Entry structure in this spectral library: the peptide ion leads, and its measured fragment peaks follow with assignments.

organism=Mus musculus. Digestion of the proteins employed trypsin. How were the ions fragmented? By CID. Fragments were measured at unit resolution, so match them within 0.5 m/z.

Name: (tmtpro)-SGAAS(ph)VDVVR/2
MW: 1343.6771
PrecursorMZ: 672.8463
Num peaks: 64
274.41 4
290.13 4
366.15 8
373.29 42 y3
374.29 4 y3 isotope
392.26 5 b1
437.95 9
449.41 5 b2
451.59 7
488.13 6 y4
520.29 6 b3
548.48 4
587.30 8 y5
588.24 4 y5 isotope
591.32 5 b4
594.54 3
607.48 7
609.49 3
610.22 5
615.05 29
631.38 4
632.97 14
634.43 17
637.10 6
638.10 6
640.26 100
642.08 4
643.81 11
645.79 4
646.75 5
648.21 30
648.90 9
649.97 4
652.19 6
653.52 7
655.05 12
655.86 3
656.68 4
657.94 8
658.99 4
660.34 14 b5-98
661.31 16
662.33 5
663.89 22 precursor-18^2
664.82 5
737.33 4 y6-17
759.32 7 b6-98
803.12 3
855.35 8 y9-98
874.41 39 b7-98
875.47 5 b7-98 isotope
972.32 4 b7
973.24 9
1017.47 4
1072.52 8 b9-98
1073.44 4 b9-98 isotope
1085.52 6
1086.53 18
1087.65 10
1088.53 5
1089.51 11
1090.51 11
1091.52 24
1092.58 13
Match confidence: 99%